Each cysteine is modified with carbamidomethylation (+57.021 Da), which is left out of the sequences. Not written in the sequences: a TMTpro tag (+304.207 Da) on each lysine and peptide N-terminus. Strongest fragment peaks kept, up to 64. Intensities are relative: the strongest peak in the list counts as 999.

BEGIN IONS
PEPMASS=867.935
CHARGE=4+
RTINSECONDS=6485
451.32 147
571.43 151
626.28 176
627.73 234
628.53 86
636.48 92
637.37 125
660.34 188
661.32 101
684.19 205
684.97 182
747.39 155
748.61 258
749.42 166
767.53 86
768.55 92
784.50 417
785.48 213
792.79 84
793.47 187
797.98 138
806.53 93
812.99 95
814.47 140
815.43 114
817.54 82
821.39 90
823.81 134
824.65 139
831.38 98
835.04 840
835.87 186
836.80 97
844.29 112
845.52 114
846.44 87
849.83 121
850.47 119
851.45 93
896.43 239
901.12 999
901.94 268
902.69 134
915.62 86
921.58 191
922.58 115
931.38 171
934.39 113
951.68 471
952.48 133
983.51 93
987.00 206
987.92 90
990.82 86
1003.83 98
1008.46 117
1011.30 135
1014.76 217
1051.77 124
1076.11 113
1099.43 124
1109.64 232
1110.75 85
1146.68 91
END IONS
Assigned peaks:
mz,ion
901.12,y17++
835.04,b13++
951.68,y18++
784.50,b12++
987.00,y19++
660.34,y6
747.39,y7
1051.77,y20++
661.32,y6 isotope
Proposed sequence: MGMEAVM(ox)ALLEATPDTPACVVTLSGNQSVR - long shot; alternatively M(ox)GMEAVMALLEATPDTPACVVTLSGNQSVR - long shot; alternatively MGM(ox)EAVMALLEATPDTPACVVTLSGNQSVR - long shot
Localization is not certain.

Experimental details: The sample originates from Homo sapiens. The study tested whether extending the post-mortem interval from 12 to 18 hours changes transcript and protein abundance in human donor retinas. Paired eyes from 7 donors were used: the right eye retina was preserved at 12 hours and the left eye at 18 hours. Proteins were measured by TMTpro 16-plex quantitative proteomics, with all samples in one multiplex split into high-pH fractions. Sample conditions: material: retina (macular punch inferior to fovea); mixed in multiplex: post-mortem interval 12 h and 18 h, 7 donors; fraction: high pH fraction 30% acetonitrile. Proteins were cut into peptides with trypsin. Setup: Orbitrap Eclipse, CID. Expect fragment mass errors of up to 0.5 m/z.